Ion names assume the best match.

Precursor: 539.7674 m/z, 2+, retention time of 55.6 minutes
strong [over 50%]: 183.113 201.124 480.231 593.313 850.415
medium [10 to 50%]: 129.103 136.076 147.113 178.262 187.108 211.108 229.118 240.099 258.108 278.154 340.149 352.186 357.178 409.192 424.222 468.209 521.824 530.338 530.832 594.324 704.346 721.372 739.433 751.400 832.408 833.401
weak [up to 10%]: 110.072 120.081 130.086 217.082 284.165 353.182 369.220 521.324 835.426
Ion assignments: 147.113 [y1] | 278.154 [y2] | 409.192 [y3] | 480.231 [y4] | 593.313 [y5] | 721.372 [y6] | 850.415 [y7] | 229.118 [b2] | 129.103 [y1-H2O] | 130.086 [y1-NH3] | 704.346 [y6-NH3] | 832.408 [y7-H2O] | 211.108 [b2-H2O] | 340.149 [b3-H2O] | 468.209 [b4-H2O] | 201.124 [a2] | 240.099 [internal EQ-H2O] | 258.108 [internal EQ] | 357.178 [internal VEQ]
Suggested sequence: EVEQIAMMK, 99%
Monoisotopic mass: 1077.5199 Da; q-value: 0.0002; Source protein: Structural maintenance of chromosomes protein 4 (SMC4, Q9NTJ3); Residues: 231-239; Organism: Homo sapiens; Measured neutral mass: 1077.520 Da; Order taken from the database: E1-V2

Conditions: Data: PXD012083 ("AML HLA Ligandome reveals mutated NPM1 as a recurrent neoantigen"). Organism of origin: Homo sapiens. Recorded for this sample: clinical group: acute myeloid leukemia; extract: HLA-bound peptides (immunoprecipitation). These peptides were analyzed without prior protease digestion. Ion dissociation was performed by HCD.